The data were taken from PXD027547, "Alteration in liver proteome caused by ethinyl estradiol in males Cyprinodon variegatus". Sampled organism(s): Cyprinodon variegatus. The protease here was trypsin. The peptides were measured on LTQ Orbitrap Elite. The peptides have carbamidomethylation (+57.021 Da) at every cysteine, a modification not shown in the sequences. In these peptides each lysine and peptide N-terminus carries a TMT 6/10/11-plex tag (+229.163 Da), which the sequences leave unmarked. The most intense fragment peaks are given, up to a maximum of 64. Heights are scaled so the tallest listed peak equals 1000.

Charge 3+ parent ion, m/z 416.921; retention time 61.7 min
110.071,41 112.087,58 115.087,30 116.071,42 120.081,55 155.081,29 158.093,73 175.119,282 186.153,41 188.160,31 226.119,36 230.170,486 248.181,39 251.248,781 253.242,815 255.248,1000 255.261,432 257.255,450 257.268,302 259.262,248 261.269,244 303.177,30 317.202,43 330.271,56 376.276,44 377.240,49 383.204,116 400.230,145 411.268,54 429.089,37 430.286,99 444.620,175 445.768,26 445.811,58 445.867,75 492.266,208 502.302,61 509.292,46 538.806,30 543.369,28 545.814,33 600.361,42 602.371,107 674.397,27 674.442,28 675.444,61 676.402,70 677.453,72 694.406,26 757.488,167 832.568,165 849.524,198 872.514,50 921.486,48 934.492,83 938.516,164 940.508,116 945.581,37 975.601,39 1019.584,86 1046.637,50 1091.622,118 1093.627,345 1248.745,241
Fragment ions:
  230.170 tag ion
  175.119 y1
  1248.745 precursor
  492.266 b2
  849.524 b3
  757.488 y5
  400.230 y4
  383.204 y4-NH3
  158.093 y1-NH3
  502.302 b5++
  112.087 imm R-NH3
  120.081 imm F
  872.514 y6
  377.240 b1
  303.177 y3
Best candidate: FDKPGAR
P(correct): 0.99
Elemental formula: C51[13C]8H95N13[15N]2O14
Share of listed intensity explained: 24%
Protein: Sterol carrier protein 2 (A0A3Q2CYW3)
Order taken from the database: none